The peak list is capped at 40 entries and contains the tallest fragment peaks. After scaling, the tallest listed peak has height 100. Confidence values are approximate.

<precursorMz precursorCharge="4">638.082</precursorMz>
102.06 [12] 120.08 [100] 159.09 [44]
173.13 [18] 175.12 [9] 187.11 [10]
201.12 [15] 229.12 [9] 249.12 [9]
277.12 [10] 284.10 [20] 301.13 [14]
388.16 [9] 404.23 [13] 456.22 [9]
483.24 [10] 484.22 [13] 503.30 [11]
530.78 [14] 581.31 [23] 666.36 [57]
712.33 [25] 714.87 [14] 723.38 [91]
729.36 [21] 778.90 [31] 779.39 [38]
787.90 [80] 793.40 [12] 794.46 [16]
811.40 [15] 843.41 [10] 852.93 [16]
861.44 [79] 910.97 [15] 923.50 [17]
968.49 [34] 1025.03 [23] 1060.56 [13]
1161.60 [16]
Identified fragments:
175.12 y1
404.23 y3
503.30 y4
666.36 y5
794.46 y6
923.50 y7
1060.56 y8
530.78 y8^2
1161.60 y9
581.31 y9^2
723.38 y12^2
787.90 y13^2
861.44 y14^2
910.97 y15^2
968.49 y16^2
1025.03 y17^2
301.13 b2
388.16 b3
729.36 b6
714.87 y12-17^2
778.90 y13-18^2
779.39 y13-17^2
852.93 y14-17^2
284.10 b2-17
483.24 b4-18
484.22 b4-17
712.33 b6-17
811.40 b7-17
173.13 internal SI-28
201.12 internal SI
229.12 internal ID
249.12 internal FE-28
277.12 internal FE
102.06 E immonium
120.08 F immonium
159.09 W immonium
Best candidate: WNSIIDVFENGLTHEKYVTQR - very strong
Formula: C115H173N31O35 | Calculated mass: 2548.2710 Da | Share of listed intensity explained: 96% | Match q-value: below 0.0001 | Source protein: Ferritin (MMP1159, Q6LY34) | Precursor neutral mass: 2548.299 Da | Residues whose order the peaks leave open: W1-N2, N10-L12, T19-Q20

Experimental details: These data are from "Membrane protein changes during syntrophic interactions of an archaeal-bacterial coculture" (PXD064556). The study's record names Nitratidesulfovibrio vulgaris str. Hildenborough and Methanococcus maripaludis S2. Recorded for this sample: material: whole cells; medium: CCMA medium, anaerobic, 37 °C; time: stationary phase. Enzyme used for proteolysis: trypsin. MS instrument: Orbitrap Exploris 480 | fragmentation: HCD.